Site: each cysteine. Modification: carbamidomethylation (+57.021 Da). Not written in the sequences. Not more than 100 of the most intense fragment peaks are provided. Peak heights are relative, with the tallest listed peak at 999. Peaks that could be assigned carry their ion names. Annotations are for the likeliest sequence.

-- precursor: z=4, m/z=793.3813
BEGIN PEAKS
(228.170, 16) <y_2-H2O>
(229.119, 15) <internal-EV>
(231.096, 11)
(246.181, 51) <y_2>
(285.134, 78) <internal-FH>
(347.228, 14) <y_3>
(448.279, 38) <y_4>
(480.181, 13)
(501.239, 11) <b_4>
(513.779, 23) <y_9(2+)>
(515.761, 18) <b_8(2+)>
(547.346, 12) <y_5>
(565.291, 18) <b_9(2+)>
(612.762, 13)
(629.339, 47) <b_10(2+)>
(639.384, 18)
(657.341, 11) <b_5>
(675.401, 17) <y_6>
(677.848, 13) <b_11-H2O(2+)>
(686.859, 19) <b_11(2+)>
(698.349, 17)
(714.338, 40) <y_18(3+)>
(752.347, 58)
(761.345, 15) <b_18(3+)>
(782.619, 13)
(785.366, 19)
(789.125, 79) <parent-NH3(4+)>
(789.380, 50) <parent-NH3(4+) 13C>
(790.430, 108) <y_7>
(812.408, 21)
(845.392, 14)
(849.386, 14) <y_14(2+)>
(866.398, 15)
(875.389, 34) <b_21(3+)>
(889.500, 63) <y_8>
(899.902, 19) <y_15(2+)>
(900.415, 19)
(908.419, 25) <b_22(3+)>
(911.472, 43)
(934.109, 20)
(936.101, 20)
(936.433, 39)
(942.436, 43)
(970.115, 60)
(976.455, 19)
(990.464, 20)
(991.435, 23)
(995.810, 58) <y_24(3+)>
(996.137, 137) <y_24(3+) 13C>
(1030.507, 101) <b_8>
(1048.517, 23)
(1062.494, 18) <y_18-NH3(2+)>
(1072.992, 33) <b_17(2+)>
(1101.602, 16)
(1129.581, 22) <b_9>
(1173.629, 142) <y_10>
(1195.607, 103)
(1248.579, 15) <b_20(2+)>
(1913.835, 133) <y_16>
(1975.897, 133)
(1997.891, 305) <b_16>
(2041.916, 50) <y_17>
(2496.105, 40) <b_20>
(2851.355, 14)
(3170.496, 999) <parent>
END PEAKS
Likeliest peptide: GKWERPFEVKDTEEEDFHVDQVTTVK with a sodium ion in place of a proton (+21.982 Da); the site is not settled (good, 90%)
Protein: Alpha-1-antitrypsin (SERPINA1, P01009)
Precursor neutral mass: 3169.496 Da

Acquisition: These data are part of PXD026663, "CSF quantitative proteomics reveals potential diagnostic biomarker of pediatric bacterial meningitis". Material from Homo sapiens was analysed. Sample conditions: material: cerebrospinal fluid. Proteins were subjected to digestion with trypsin. MS/MS acquired on Q Exactive. Note that fragments of known charge are reported as if singly charged.